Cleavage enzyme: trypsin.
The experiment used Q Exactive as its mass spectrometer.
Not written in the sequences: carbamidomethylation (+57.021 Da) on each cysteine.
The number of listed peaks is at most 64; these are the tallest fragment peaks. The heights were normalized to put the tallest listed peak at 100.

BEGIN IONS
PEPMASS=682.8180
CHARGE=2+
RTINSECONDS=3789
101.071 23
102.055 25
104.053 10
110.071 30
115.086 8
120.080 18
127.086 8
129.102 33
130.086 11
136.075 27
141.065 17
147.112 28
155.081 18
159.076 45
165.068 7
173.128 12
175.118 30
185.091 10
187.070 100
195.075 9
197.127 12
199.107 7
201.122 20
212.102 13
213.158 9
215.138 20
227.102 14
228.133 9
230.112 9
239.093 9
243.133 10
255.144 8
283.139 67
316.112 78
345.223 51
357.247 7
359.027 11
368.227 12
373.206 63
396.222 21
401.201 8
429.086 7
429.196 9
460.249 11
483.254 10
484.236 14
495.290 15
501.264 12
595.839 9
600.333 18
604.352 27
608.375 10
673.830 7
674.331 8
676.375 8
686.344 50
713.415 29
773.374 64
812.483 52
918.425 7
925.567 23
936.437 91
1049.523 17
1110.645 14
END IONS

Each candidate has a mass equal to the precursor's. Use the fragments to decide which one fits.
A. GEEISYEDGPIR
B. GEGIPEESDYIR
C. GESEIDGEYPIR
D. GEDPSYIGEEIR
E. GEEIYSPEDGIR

Candidate E: GEEIYSPEDGIR. Matched b and y ions stand at 7 for A, 2 for B, 2 for C, 2 for D and 10 for E.

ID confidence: confident, 99%
Peak labels: {"187.070": "b2", "936.437": "y8", "316.112": "b3", "773.374": "y7", "345.223": "y3", "686.344": "y6", "159.076": "a2", "175.118": "y1", "136.075": "imm(Y)", "102.055": "imm(E)", "215.138": "EI-CO internal", "1049.523": "y9", "227.102": "PE internal", "460.249": "y4", "243.133": "EI internal", "185.091": "SP internal", "429.196": "b4", "401.201": "a4", "918.425": "y8-H2O", "199.107": "PE-CO internal"}
Further peaks fit a co-eluting peptide: ASPGQIVIVQPEK/2 at m/z 683.39, with y1 147.112, y3 373.206, y4 501.264, y5 600.333, y6 713.415, y7 812.483, y8 925.567, y10 1110.645